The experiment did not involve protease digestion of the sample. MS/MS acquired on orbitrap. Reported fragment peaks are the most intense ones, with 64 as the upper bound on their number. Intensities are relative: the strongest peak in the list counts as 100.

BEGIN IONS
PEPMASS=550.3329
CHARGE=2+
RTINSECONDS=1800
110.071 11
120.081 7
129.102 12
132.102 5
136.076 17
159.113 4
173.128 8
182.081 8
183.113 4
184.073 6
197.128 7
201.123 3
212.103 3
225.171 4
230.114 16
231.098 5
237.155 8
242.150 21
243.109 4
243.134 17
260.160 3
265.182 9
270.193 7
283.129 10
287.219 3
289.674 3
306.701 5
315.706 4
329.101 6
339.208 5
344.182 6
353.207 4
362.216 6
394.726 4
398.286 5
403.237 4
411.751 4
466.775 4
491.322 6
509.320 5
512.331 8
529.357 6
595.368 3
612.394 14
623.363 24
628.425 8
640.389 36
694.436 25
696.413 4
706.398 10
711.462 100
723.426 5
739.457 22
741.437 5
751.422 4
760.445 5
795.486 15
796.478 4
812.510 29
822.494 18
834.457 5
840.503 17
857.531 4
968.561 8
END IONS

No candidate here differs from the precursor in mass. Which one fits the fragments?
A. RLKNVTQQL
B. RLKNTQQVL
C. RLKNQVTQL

Option: C; peptide: RLKNQVTQL. Matched b and y ions per candidate: 7 for A, 6 for B and 9 for C.

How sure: 99%
Fragment annotation: 132.102: y(1) | 260.160: y(2) | 270.193: b(2) | 398.286: b(3) | 512.331: b(4) | 640.389: b(5) | 739.457: b(6) | 840.503: b(7) | 968.561: b(8) | 242.150: y(2)-H2O | 243.134: y(2)-NH3 | 344.182: y(3)-NH3 | 623.363: b(5)-NH3 | 822.494: b(7)-H2O | 411.751: b(7)-H2O++ | 612.394: a(5) | 711.462: a(6) | 812.510: a(7)